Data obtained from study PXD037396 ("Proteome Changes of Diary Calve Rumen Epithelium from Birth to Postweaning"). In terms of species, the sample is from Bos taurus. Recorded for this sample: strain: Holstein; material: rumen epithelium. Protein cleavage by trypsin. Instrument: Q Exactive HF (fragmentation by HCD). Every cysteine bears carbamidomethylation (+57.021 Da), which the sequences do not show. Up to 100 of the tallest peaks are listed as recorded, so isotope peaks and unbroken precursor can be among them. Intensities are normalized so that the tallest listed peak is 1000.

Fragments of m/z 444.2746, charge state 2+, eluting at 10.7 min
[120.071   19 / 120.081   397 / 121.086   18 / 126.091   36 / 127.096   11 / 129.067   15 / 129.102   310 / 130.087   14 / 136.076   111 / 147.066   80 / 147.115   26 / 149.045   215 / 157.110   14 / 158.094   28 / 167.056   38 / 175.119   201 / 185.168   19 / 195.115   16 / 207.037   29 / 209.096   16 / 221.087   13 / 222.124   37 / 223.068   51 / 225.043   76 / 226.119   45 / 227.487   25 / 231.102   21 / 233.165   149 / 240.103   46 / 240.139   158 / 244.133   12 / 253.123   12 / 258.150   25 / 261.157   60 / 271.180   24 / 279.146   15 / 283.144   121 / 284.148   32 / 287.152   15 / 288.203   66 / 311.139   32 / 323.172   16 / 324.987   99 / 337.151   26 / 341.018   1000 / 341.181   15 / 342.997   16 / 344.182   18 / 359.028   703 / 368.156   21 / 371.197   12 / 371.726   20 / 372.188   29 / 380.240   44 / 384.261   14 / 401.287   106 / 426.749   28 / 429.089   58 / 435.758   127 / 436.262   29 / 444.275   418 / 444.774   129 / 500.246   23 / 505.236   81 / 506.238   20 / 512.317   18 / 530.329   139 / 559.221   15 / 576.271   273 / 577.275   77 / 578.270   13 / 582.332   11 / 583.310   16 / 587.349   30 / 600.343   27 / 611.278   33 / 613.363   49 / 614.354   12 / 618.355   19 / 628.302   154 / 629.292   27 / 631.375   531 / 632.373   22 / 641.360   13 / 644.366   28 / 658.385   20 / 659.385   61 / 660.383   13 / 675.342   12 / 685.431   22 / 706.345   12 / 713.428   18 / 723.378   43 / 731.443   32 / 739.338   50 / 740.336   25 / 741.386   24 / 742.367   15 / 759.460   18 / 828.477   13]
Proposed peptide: RLVGSSLR
Estimated probability: 80%
Alternatives: RKSDLLR (10%)
Precursor neutral mass: 886.535 Da
Fragment ions (first sequence):
- 157.110: y1-H2O
- 158.094: y1-NH3
- 175.119: y1
- 271.180: y2-NH3
- 288.203: y2
- 435.758: p-NH3^2
- 436.262: p-NH3^2 M+1
- 444.275: p^2
- 444.774: p^2 M+1
- 582.332: b6-H2O
- 583.310: b6-NH3
- 600.343: b6
- 618.355: y6
- 685.431: a7
- 713.428: b7
- 731.443: y7